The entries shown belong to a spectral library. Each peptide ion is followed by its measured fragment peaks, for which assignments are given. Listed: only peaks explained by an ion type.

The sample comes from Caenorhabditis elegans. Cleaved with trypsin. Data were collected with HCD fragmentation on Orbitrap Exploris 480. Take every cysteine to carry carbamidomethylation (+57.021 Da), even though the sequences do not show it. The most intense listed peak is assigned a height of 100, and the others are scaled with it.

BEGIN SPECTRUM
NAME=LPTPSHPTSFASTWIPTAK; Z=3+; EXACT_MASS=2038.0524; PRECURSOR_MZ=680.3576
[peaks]
120.081=12% imm(F)
129.101=12% y(1)-H2O
159.092=19% imm(W)
171.113=22% internal PT-CO
183.149=21% a(2)
199.107=23% internal PT
312.190=15% b(3)
416.249=100% y(4)
529.336=14% y(5)
715.406=20% y(6)
864.437=23% y(16) 2+
903.487=25% y(8)
963.485=18% y(18) 2+
974.524=16% y(9)
1406.735=23% y(13)
END SPECTRUM
Reliability: 0.99

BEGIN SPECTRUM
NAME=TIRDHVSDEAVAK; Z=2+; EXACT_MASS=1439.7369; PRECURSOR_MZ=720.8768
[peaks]
129.101=15% y(1)-H2O
147.112=21% y(1)
200.139=8% y(2)-H2O
218.149=41% y(2)
317.219=8% y(3)
486.262=7% b(4)
517.292=14% y(5)
527.250=33% b(9) 2+
553.758=6% b(10)-H2O 2+
562.767=100% b(10) 2+
612.297=20% b(11) 2+
647.818=12% b(12) 2+
711.867=8% p-H2O 2+
712.363=18% p-NH3 2+
924.445=18% b(8)
955.462=10% y(9)
1053.495=6% b(9)
1124.529=18% b(10)
1195.596=13% a(11)
1223.581=28% b(11)
1294.621=12% b(12)
END SPECTRUM
Reliability: 0.99

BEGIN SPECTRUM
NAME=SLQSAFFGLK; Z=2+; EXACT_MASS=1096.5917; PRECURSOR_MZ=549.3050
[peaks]
120.080=45% imm(F)
129.101=12% y(1)-H2O
130.086=6% y(1)-NH3
147.112=20% y(1)
173.127=100% a(2)
201.122=29% b(2)
317.218=11% y(3)
440.238=22% y(8)-H2O 2+
464.285=14% y(4)
611.349=12% y(5)
682.383=9% y(6)
769.420=41% y(7)
879.479=7% y(8)-H2O
880.462=21% y(8)-NH3
897.475=24% y(8)
END SPECTRUM
Reliability: 0.99

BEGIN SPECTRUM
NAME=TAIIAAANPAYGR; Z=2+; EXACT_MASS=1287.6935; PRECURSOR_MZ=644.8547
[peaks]
136.075=8% imm(Y)
145.096=13% a(2)
157.133=4% internal AI-CO
173.091=41% b(2)
175.117=5% y(1)
185.127=8% internal AI
199.179=12% internal II-CO
227.174=9% internal II
232.138=5% y(2)
268.163=4% b(3)-H2O
286.174=56% b(3)
298.212=5% internal AII
399.259=6% b(4)
470.295=4% b(5)
563.291=31% y(5)
677.335=21% y(6)
748.372=43% y(7)
819.404=59% y(8)
890.442=100% y(9)
1003.525=58% y(10)
1116.604=5% y(11)
END SPECTRUM
Reliability: 0.99